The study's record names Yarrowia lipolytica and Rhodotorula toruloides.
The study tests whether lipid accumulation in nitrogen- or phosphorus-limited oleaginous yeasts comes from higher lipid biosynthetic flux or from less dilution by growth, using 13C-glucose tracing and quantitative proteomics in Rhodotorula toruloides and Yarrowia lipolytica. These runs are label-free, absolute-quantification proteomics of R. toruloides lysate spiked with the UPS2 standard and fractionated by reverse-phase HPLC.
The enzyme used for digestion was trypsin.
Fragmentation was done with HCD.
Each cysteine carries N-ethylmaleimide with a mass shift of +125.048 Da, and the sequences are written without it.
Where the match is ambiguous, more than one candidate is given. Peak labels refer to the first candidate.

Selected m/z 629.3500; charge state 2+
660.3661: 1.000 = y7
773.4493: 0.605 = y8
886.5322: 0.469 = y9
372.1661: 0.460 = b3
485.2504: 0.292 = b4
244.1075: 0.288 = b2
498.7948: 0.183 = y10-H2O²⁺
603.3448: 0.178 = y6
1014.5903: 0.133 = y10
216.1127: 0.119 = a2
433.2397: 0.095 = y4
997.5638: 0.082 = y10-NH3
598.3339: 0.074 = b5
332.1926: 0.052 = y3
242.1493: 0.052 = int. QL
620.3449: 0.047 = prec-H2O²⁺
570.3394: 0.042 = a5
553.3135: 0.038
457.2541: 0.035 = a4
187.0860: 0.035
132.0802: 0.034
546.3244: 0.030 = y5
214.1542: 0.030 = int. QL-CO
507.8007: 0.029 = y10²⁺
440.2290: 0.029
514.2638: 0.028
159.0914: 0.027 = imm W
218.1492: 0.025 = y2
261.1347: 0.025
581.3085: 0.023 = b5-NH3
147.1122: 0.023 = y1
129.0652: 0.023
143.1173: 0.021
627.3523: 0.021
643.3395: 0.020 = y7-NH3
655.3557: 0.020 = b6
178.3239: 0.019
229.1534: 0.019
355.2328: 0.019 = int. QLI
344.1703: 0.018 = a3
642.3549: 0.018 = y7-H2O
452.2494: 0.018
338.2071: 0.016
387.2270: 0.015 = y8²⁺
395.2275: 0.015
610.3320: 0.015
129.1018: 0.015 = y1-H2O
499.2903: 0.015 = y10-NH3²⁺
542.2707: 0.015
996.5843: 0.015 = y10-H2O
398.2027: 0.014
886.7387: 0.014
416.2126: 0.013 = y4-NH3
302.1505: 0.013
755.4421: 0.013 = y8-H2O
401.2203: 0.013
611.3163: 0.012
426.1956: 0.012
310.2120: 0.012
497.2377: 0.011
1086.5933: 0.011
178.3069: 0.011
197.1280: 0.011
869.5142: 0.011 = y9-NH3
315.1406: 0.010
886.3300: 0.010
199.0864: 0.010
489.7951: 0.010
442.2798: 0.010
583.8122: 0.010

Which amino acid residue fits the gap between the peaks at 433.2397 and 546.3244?
That is a gap of 113.0847, so it matches leucine or isoleucine (L/I) (residue mass 113.0841).

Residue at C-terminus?
Lysine, K.

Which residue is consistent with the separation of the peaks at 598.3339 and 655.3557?
Observed difference: 57.0218. Matching residue: glycine (G). Residue mass: 57.0215.

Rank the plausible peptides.
GWQLIGGLTNAK
ID confidence: 99%

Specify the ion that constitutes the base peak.
m/z 660.3661 corresponds to y7, i.e. the last 7 residues (GGLTNAK), charge 1+.

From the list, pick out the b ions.
b2, b3, b4, b5 and b6.

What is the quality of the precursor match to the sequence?
Taking 629.3511 as the calculated m/z, the error equals -1.8 ppm.